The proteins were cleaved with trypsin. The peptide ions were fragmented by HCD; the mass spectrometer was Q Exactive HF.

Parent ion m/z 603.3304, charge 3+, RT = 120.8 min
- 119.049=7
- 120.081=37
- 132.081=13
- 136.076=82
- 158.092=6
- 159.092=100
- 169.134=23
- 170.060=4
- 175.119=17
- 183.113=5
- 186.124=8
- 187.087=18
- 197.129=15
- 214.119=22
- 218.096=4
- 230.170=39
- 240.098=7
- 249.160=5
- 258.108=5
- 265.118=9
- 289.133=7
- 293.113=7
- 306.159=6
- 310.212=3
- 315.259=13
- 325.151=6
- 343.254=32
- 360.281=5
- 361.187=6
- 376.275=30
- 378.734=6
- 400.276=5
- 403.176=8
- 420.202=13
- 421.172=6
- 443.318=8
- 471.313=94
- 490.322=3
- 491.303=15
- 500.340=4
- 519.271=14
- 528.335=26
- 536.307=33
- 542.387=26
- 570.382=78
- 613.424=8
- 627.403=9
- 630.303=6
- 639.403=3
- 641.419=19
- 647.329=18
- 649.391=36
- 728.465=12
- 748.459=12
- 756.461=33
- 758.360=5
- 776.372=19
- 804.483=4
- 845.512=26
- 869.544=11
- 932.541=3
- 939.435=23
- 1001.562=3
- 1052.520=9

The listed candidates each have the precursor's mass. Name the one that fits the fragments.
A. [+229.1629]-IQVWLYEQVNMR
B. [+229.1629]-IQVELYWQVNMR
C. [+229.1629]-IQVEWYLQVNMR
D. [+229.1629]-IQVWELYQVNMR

[+229.1629]-IQVWLYEQVNMR, listed as A. For the b and y ions, the match counts are 13 for A, 8 for B, 8 for C and 10 for D.

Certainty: 99%
Marked peaks: 136.076 = Imm-Y, 158.092 = y1-NH3, 159.092 = Imm-W, 175.119 = y1, 186.124 = internal VN-CO, 214.119 = internal VN, 230.170 = whole tag, 240.098 = internal EQ-H2O, 258.108 = internal EQ, 265.118 = internal YE-CO, 289.133 = y2-NH3, 293.113 = internal YE, 306.159 = y2, 315.259 = a1, 343.254 = b1, 403.176 = y3-NH3, 420.202 = y3, 421.172 = internal YEQ, 443.318 = a2, 471.313 = b2, 519.271 = y4, 542.387 = a3, 570.382 = b3, 630.303 = y5-NH3, 647.329 = y5, 728.465 = a4, 756.461 = b4, 758.360 = y6-H2O, 776.372 = y6, 869.544 = b5, 939.435 = y7, 1052.520 = y8